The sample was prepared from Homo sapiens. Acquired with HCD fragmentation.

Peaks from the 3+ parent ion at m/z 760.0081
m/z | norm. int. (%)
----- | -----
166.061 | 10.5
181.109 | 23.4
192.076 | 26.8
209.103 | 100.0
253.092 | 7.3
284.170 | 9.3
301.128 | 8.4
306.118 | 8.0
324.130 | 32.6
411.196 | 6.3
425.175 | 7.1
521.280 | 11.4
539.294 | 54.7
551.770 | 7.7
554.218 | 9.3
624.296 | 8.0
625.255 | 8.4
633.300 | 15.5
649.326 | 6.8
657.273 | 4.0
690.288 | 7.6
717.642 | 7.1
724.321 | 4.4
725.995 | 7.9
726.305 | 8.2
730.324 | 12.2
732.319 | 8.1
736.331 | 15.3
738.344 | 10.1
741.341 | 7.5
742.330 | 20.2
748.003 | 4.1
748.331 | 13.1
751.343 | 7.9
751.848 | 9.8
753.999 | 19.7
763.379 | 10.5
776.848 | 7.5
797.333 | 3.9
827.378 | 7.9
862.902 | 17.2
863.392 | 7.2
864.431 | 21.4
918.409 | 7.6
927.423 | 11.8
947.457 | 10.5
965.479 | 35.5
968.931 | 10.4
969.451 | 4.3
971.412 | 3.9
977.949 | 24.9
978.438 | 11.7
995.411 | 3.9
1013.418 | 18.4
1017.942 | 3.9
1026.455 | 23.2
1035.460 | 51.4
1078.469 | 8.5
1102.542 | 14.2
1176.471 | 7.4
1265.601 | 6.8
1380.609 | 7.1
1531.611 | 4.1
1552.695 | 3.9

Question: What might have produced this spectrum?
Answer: AHDTEATATDYHTTSHPGTHK
Certainty: confident

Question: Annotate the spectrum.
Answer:
209.103,b2
539.294,y5
1035.460,y19++
965.479,y9
324.130,b3
977.949,y18++
181.109,a2
1026.455,y19-H2O++
864.431,y8
753.999,parent-H2O+++
1013.418,b10
862.902,y16++
633.300,y11++
736.331,y20+++
1102.542,y10
927.423,y17++
521.280,y5-H2O
763.379,y7
947.457,y9-H2O
968.931,y18-H2O++
554.218,b5
284.170,y2
301.128,int(YH)
625.255,b6
726.305,b7
624.296,y11-H2O++
306.118,b3-H2O
827.378,y15++
551.770,y10++
918.409,y17-H2O++
776.848,y14++
741.341,y13++
1176.471,b11
253.092,int(HD)
1380.609,y12
425.175,b4
1265.601,y11
657.273,b12++
797.333,b8
995.411,b10-H2O
1552.695,y14